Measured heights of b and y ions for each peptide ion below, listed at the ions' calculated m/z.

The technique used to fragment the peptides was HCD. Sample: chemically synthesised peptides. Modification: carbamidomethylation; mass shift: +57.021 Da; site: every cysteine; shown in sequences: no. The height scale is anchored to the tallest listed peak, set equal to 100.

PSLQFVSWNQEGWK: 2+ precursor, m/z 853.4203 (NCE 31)
147.113/10 = y1,
185.092/30 = b2,
298.176/18 = b3,
333.192/7 = y2,
390.214/23 = y3,
426.235/45 = b4,
519.256/13 = y4,
573.303/31 = b5,
647.315/11 = y5,
672.372/17 = b6,
759.404/7 = b7,
761.358/21 = y6,
947.437/23 = y7,
1034.469/100 = y8,
1133.537/62 = y9,
1280.606/53 = y10,
1408.664/21 = y11,
1521.749/8 = y12,
1608.781/8 = y13

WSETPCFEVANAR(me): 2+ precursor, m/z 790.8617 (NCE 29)
189.135/1 = y1,
274.119/8 = b2,
374.215/3 = y3,
403.161/6 = b3,
445.252/7 = y4,
490.735/1 = y8²⁺,
504.209/9 = b4,
539.261/39 = y9²⁺,
544.320/7 = y5,
589.785/10 = y10²⁺,
673.363/9 = y6,
820.431/9 = y7,
980.462/7 = y8,
1077.515/100 = y9,
1178.562/13 = y10,
1307.605/8 = y11,
1394.637/8 = y12

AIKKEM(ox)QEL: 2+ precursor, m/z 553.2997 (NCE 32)
132.102/20 = y1,
185.128/42 = b2,
261.145/6 = y2,
423.231/9 = b7²⁺,
461.239/35 = y7²⁺,
487.752/38 = b8²⁺,
517.781/19 = y8²⁺,
570.361/14 = b5,
717.396/8 = b6,
793.376/28 = y6,
845.455/8 = b7,
921.471/100 = y7

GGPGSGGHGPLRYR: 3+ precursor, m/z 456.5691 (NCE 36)
115.050/3 = b2,
175.119/15 = y1,
212.103/3 = b3,
269.124/1 = b4,
338.182/4 = y2,
381.224/6 = y6²⁺,
449.754/5 = y7²⁺,
478.265/4 = y8²⁺,
506.775/19 = y9²⁺,
550.291/33 = y10²⁺,
578.802/100 = y11²⁺,
627.329/6 = y12²⁺,
704.420/2 = y5,
761.442/5 = y6

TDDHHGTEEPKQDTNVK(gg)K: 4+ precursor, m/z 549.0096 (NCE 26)
147.113/21 = y1,
217.082/18 = b2,
389.251/33 = y2,
488.319/30 = y3,
511.694/57 = b9²⁺,
531.225/18 = b14³⁺,
586.325/56 = y9²⁺,
602.362/43 = y4,
621.310/35 = y15³⁺,
659.652/51 = y16³⁺,
682.975/21 = b17³⁺,
697.995/100 = y17³⁺,
794.402/22 = y13²⁺,
796.335/16 = b14²⁺,
818.437/22 = y6,
853.356/32 = b15²⁺

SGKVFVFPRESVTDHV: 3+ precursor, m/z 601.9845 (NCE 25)
118.086/10 = y1,
255.145/10 = y2,
273.156/20 = b3,
372.224/40 = b4,
593.796/20 = y10²⁺,
643.330/20 = y11²⁺,
716.865/100 = y12²⁺,
766.399/80 = y13²⁺,
775.404/30 = b14²⁺

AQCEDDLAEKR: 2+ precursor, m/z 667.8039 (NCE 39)
175.119/100 = y1,
200.103/64 = b2,
303.214/71 = y2,
360.134/6 = b3,
432.257/22 = y3,
503.294/37 = y4,
568.256/7 = y9²⁺,
616.378/81 = y5,
731.405/62 = y6,
846.432/58 = y7,
975.474/56 = y8,
1135.505/94 = y9

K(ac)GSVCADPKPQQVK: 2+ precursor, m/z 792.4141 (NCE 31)
147.113/2 = y1,
228.134/21 = b2,
315.166/29 = b3,
414.235/8 = b4,
585.800/8 = y10²⁺,
599.351/45 = y5,
635.335/3 = y11²⁺,
678.851/5 = y12²⁺,
707.361/4 = y13²⁺,
760.329/33 = b7,
824.499/100 = y7,
939.526/3 = y8,
1010.563/11 = y9,
1170.594/25 = y10

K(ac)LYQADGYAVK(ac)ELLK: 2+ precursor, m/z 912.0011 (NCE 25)
147.113/5 = y1,
260.197/13 = y2,
284.197/70 = b2,
373.281/5 = y3,
447.260/46 = b3,
502.324/6 = y4,
575.319/29 = b4,
646.356/38 = b5,
672.429/23 = y5,
761.383/15 = b6,
770.406/24 = y13²⁺,
771.497/6 = y6,
842.535/16 = y7,
1005.598/13 = y8,
1062.619/20 = y9,
1151.573/12 = b10,
1177.646/100 = y10,
1248.683/91 = y11,
1376.742/41 = y12,
1539.805/57 = y13